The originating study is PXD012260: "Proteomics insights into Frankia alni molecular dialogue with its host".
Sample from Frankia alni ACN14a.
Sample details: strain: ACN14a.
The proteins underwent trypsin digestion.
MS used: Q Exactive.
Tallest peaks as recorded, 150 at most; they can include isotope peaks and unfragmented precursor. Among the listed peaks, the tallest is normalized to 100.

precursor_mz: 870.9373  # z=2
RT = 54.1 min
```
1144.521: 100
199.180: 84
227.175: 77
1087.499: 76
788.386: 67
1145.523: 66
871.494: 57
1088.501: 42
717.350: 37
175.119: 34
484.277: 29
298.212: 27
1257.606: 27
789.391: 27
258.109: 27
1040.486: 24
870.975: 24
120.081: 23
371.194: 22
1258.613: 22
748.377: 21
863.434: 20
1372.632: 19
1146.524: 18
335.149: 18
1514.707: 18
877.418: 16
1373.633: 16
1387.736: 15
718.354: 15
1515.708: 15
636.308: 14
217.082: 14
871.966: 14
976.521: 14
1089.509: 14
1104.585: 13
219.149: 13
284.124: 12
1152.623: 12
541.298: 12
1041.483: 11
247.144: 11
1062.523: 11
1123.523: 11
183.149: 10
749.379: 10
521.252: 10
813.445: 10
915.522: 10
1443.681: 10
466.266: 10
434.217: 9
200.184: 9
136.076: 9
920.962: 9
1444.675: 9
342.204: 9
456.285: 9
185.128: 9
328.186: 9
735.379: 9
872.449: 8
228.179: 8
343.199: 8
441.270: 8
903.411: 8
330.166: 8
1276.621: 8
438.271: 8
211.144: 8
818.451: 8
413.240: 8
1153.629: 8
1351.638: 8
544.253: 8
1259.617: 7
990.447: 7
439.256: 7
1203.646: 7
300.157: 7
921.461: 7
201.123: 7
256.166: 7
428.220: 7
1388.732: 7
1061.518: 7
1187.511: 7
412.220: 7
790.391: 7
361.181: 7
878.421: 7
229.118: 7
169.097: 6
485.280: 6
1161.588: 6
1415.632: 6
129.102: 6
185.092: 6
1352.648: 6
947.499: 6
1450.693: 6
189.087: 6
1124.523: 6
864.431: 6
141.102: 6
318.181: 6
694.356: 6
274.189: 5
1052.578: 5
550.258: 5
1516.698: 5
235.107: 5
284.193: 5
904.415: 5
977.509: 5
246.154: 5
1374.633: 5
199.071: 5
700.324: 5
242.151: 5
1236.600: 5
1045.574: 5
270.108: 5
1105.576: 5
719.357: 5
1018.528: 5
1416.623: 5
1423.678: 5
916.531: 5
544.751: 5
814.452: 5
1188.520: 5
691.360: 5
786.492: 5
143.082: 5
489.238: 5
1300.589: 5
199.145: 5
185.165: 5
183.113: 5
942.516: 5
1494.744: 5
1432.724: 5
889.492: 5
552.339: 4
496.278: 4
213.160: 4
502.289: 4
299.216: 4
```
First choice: LIAADLGPSDAPWVC(+57.02)R (confidence 99%)
Modified residues: carbamidomethylation on C15
Calculated monoisotopic mass: 1739.8665 Da
Precursor mass error: -3.7 ppm
Matched intensity: 57%
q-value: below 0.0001
Taxon: Frankia alni
Precursor neutral mass: 1739.860 Da
Peak annotations:
* 141.102 = int. AP-CO
* 143.082 = int. AA
* 169.097 = int. AP
* 175.119 = y1
* 185.092 = int. PS
* 185.128 = int. IA
* 199.180 = a2
* 200.184 = a2+i
* 201.123 = int. DL-CO
* 227.175 = b2
* 228.179 = b2+i
* 229.118 = int. DL
* 256.166 = int. IAA
* 258.109 = int. AAD
* 284.124 = int. DAP
* 298.212 = b3
* 299.216 = b3+i
* 300.157 = int. ADL
* 335.149 = y2
* 371.194 = int. IAAD
* 434.217 = y3
* 456.285 = a5
* 466.266 = b5-H2O
* 484.277 = b5
* 485.280 = b5+i
* 544.253 = y9^2
* 544.751 = y9^2+i
* 700.324 = y5-NH3
* 717.350 = y5
* 718.354 = y5+i
* 719.357 = y5+2i
* 788.386 = y6
* 789.391 = y6+i
* 790.391 = y6+2i
* 903.411 = y7
* 904.415 = y7+i
* 990.447 = y8
* 1087.499 = y9
* 1088.501 = y9+i
* 1089.509 = y9+2i
* 1144.521 = y10
* 1145.523 = y10+i
* 1146.524 = y10+2i
* 1257.606 = y11
* 1258.613 = y11+i
* 1259.617 = y11+2i
* 1372.632 = y12
* 1373.633 = y12+i
* 1374.633 = y12+2i
* 1443.681 = y13
* 1444.675 = y13+i
* 1514.707 = y14
* 1515.708 = y14+i
Likely co-fragmented peptide: LIVDLM(+15.99)YEGGISQMR (2+, m/z 870.94): b4 441.270, y4 521.252, y6 691.360, y7 748.377, y8 877.418, y9 1040.486, y10 1187.511, y12 1415.632